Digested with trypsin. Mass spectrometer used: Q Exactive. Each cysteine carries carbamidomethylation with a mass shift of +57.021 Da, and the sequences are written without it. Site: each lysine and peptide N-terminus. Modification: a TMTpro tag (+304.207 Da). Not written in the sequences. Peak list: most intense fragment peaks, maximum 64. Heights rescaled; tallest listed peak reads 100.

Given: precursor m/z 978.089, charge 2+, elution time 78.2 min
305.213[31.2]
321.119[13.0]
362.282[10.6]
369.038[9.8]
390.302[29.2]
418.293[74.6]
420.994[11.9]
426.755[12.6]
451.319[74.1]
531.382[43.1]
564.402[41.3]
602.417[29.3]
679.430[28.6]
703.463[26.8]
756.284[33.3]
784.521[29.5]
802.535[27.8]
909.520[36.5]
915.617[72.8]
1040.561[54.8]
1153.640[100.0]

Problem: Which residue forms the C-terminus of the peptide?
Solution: Lysine, i.e. K.

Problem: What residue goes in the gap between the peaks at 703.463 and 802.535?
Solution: gap=99.072; residue=valine (V); residue mass=99.068

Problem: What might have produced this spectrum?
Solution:
1. IIATVLMTEDIK (almost certain, 99%)

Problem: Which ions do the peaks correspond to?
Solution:
- 305.213: tag ion
- 390.302: a1
- 418.293: b1
- 451.319: y1
- 531.382: b2
- 564.402: y2
- 602.417: b3
- 679.430: y3
- 703.463: b4
- 784.521: b5-H2O
- 802.535: b5
- 909.520: y5
- 915.617: b6
- 1040.561: y6
- 1153.640: y7

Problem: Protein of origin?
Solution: Eukaryotic translation initiation factor 4 gamma 1 (EIF4G1, Q04637), residues 715 to 726.

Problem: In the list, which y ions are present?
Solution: y1, y2, y3, y5, y6 and y7.

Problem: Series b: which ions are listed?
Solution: b1, b2, b3, b4, b5 and b6.